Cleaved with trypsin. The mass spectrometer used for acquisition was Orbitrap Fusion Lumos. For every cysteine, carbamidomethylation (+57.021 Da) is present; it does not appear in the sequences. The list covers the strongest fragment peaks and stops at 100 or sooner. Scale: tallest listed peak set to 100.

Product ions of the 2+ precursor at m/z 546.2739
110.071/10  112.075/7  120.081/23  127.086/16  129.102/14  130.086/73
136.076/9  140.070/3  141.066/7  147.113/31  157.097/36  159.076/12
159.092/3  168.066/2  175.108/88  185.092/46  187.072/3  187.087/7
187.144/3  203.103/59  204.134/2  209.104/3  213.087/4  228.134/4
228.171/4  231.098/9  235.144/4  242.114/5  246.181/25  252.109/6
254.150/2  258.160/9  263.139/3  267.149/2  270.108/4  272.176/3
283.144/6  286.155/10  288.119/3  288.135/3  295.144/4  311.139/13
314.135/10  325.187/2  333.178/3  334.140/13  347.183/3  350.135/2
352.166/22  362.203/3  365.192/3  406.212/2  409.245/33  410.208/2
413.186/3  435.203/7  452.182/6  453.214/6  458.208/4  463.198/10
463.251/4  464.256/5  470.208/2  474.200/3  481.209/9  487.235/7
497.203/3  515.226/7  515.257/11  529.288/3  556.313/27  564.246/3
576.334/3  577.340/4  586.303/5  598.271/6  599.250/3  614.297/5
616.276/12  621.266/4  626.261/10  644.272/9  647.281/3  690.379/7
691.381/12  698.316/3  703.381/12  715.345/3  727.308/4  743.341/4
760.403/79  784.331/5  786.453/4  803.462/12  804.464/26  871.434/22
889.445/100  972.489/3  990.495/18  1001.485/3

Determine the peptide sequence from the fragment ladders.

With a charge of 2+, the precursor at m/z 546.2739 amounts to 1090.533 Da as a neutral molecule.

The y series is read from the C-terminus and starts from water plus a proton (19.018):
y1 147.113: +128.095 = K
y2 246.181: +99.068 = V
y3 409.245: +163.064 = Y
y4 556.313: +147.068 = F
y5 703.381: +147.068 = F
y6 760.403: +57.022 = G
y7 889.445: +129.042 = E
y8 990.495: +101.050 = T
The gap from the last y ion to the whole peptide (MH+) is 101.05, which corresponds to T

Peptide: TTEGFFYVK | calculated mass: 1090.534 Da.

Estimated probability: 99%
Ions assigned:
* 120.08 = imm(F)
* 129.10 = y1-18
* 130.09 = y1-17
* 136.08 = imm(Y)
* 147.11 = y1
* 159.08 = int EG-28
* 175.11 = a2
* 185.09 = b2-18
* 187.07 = int EG
* 203.10 = b2
* 213.09 = int TE-18
* 228.17 = y2-18
* 231.10 = int TE
* 235.14 = int YV-28
* 246.18 = y2
* 263.14 = int YV
* 267.15 = int FF-28
* 270.11 = int TEG-18
* 283.14 = int FY-28
* 288.12 = int TEG
* 295.14 = int FF
* 311.14 = int FY
* 314.14 = b3-18
* 334.14 = int EGF
* 352.17 = int GFF
* 409.25 = y3
* 410.21 = int FYV
* 458.21 = int FFY
* 481.21 = int EGFF
* 487.24 = y8-17^2+
* 515.23 = int GFFY
* 556.31 = y4
* 703.38 = y5
* 760.40 = y6
* 871.43 = y7-18
* 889.45 = y7
* 972.49 = y8-18
* 990.50 = y8
Looks chimeric with: VWINLTNTK (2+, m/z 544.81): b2 286.16, y3 362.20, y4 463.25, y5 576.33, y6 690.38, y7 803.46